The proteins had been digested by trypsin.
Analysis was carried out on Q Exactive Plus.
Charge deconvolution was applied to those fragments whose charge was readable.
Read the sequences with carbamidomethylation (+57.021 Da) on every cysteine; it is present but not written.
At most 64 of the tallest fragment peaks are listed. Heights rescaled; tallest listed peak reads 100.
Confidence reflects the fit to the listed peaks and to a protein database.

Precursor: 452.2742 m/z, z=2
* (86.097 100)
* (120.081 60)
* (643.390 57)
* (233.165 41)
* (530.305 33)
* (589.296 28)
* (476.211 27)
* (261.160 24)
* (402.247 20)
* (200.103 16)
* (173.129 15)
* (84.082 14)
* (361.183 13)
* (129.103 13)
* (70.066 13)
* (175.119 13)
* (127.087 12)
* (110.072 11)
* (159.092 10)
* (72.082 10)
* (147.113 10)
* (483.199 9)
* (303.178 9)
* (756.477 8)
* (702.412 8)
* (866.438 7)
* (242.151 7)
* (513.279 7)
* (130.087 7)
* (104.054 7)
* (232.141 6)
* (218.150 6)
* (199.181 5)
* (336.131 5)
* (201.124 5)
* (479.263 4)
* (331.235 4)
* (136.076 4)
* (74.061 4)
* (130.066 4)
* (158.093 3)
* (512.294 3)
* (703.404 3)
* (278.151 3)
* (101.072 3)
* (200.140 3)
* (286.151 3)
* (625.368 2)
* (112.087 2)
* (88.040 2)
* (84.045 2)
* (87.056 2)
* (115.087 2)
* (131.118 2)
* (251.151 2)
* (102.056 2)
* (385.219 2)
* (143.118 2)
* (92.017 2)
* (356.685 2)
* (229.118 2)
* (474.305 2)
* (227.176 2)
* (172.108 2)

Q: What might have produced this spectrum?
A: FLIQVGAR (prob. 99%)

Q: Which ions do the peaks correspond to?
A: 175.119 y1, 303.178 y3, 402.247 y4, 530.305 y5, 643.390 y6, 756.477 y7, 261.160 b2, 158.093 y1-NH3, 286.151 y3-NH3, 385.219 y4-NH3, 513.279 y5-NH3, 233.165 a2, 199.181 int. LI-CO, 227.176 int. LI, 242.151 int. IQ, 72.082 imm V, 84.045 imm Q-NH3, 86.097 imm L/I, 101.072 imm Q, 112.087 imm R-NH3, 120.081 imm F

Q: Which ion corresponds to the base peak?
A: That's imm L/I at m/z 86.097, in other words the immonium ion of leucine or isoleucine.

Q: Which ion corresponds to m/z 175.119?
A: The peak at m/z 175.119 is the ion y1, which here means the last residue (R), charge 1+.

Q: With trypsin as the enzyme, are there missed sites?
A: None present.